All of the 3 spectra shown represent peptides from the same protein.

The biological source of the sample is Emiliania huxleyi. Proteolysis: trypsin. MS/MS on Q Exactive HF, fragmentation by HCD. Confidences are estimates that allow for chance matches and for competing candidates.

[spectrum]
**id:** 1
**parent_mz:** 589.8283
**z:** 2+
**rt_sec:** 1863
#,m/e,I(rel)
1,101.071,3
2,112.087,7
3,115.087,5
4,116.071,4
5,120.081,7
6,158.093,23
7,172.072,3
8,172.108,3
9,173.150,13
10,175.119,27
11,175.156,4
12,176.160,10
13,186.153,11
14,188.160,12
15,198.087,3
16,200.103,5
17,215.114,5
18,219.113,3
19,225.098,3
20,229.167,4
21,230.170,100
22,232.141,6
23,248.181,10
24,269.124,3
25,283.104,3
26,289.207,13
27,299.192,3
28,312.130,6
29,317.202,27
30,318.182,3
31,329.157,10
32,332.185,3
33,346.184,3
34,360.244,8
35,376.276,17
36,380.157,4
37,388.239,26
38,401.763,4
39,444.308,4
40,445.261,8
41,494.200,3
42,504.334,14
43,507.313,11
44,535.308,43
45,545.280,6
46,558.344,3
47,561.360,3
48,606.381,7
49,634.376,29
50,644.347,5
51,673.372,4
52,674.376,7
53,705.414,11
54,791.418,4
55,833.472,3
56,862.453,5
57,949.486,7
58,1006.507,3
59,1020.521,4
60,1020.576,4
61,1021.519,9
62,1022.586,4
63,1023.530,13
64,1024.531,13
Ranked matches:
1) [TMT6plex]-SAFVAQNGR (prob. 0.99)
Labelled peaks: y1 at 175.119, y2 at 232.141, y3 at 346.184, y5 at 545.280, y6 at 644.347, y7 at 791.418, y8 at 862.453, b1 at 317.202, b2 at 388.239, b3 at 535.308, b4 at 634.376, b5 at 705.414, b6 at 833.472, y1-NH3 at 158.093, y2-NH3 at 215.114, y3-NH3 at 329.157, a1 at 289.207, a2 at 360.244, a3 at 507.313, a4 at 606.381, internal NG at 172.072, internal AQ-CO at 172.108, internal AQ at 200.103, internal AF at 219.113, internal AFV at 318.182, imm. Q at 101.071, imm. R-NH3 at 112.087, imm. F at 120.081, tag ion at 230.170

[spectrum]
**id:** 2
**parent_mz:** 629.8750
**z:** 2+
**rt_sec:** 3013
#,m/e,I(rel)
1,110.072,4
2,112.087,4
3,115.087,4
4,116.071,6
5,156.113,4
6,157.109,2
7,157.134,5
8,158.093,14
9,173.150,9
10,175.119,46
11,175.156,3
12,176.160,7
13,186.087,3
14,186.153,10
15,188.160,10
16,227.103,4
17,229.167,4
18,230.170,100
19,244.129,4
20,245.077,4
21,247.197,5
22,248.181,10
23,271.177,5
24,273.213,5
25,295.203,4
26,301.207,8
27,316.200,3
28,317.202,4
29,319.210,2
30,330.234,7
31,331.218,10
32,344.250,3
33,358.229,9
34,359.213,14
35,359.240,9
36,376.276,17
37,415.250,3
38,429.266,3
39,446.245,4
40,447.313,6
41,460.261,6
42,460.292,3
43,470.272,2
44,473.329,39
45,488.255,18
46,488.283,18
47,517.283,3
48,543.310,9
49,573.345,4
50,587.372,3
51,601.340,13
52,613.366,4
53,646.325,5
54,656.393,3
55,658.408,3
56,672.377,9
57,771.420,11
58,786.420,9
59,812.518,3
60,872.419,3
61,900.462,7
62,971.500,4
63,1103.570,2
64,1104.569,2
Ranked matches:
1) [TMT6plex]-EELANPK[TMT6plex] (prob. 0.99)
Labelled peaks: y1 at 376.276, y2 at 473.329, y3 at 587.372, y4 at 658.408, b1 at 359.213, b2 at 488.255, b3 at 601.340, b4 at 672.377, b5 at 786.420, a1 at 331.218, a2 at 460.261, a3 at 573.345, tag ion at 230.170

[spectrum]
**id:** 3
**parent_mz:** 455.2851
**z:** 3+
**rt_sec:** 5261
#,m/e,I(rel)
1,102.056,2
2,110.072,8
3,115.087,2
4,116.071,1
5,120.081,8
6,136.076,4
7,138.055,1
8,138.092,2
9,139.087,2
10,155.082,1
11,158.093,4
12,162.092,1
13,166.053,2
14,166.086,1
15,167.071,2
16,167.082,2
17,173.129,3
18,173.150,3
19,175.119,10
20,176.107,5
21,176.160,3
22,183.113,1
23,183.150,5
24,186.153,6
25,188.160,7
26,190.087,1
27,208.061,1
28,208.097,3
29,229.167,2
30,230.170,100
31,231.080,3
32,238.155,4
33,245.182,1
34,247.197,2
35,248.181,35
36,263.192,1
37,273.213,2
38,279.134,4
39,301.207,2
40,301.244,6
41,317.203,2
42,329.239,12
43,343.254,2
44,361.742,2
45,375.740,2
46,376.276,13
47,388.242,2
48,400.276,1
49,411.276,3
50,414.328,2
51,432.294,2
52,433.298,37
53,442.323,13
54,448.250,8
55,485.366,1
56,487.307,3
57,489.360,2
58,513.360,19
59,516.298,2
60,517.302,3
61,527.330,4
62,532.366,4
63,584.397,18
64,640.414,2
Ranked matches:
1) [TMT6plex]-VIAAM[Oxidation]TVGK[TMT6plex] (prob. 0.99)
Labelled peaks: y1 at 376.276, y2 at 433.298, y3 at 532.366, b1 at 329.239, b2 at 442.323, b3 at 513.360, b4 at 584.397, a1 at 301.244, a2 at 414.328, a3 at 485.366, tag ion at 230.170

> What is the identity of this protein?
Adaptor protein 2 beta subunit 1 (AP2B1, R1DKK4).

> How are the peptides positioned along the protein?
EELANPK (40-46), VIAAMTVGK (57-65), SAFVAQNGR (719-727).

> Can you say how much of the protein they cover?
Coverage 3% (25/933 residues).